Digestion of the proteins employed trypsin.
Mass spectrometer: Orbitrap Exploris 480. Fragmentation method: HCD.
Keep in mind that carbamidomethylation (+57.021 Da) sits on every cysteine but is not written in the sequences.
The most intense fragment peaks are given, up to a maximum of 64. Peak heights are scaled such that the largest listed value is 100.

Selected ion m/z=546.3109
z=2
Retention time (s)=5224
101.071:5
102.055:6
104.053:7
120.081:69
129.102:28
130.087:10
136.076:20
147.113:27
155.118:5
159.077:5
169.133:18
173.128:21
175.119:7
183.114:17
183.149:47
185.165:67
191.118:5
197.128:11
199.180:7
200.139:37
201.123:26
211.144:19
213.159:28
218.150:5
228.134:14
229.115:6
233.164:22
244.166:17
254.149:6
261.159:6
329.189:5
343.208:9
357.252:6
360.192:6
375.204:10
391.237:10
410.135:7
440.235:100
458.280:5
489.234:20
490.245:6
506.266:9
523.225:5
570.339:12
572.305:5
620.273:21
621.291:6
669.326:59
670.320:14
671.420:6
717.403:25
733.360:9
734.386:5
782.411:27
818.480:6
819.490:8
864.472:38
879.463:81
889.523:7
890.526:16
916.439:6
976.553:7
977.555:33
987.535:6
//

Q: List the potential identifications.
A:
- VLPIYDMIK (near certain)

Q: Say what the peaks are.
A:
| m/z | ion |
|---|---|
| 104.053 | Imm-M |
| 129.102 | y1-H2O+ |
| 130.087 | y1-NH3+ |
| 136.076 | Imm-Y |
| 147.113 | y1+ |
| 183.149 | LP-CO internal |
| 185.165 | a2+ |
| 211.144 | LP internal |
| 213.159 | b2+ |
| 391.237 | y3+ |
| 410.135 | YDM internal |
| 440.235 | y7++ |
| 489.234 | y4-NH3+ |
| 506.266 | y4+ |
| 523.225 | IYDM internal |
| 620.273 | PIYDM internal |
| 669.326 | y5+ |
| 733.360 | PIYDMI internal |
| 782.411 | y6+ |
| 879.463 | y7+ |

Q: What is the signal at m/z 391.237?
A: Identity of m/z 391.237: y3+ - the last 3 residues (MIK), charge 1+.

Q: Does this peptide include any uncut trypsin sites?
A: Count: 0.